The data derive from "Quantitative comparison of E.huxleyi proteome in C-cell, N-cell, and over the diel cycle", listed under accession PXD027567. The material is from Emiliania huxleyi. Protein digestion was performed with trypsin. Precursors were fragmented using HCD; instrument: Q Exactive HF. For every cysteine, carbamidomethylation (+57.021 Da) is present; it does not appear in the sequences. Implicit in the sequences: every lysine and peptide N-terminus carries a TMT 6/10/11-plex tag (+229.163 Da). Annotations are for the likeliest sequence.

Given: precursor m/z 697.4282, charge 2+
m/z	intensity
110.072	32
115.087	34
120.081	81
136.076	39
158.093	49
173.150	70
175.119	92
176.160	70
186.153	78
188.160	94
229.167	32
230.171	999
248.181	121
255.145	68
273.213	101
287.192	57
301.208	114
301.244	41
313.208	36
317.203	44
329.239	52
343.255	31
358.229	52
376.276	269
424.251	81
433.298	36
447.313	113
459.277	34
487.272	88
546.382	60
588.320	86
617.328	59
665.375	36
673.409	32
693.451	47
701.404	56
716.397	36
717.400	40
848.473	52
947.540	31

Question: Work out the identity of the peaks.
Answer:
- y1 +K, 376.276
- y2 +A, 447.313
- y3 +V, 546.382
- y4 +F, 693.451
- b1 +A, 301.208
- b2 +G, 358.229
- b3 +E, 487.272
- b4 +T, 588.320
- b5 +I, 701.404
- b6 +F, 848.473
- b7 +V, 947.540
- a1, 273.213
- a3, 459.277
- a5, 673.409
- imm. F, 120.081
- whole tag, 230.171

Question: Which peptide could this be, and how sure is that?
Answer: AGETIFVAK (confidence 0.99)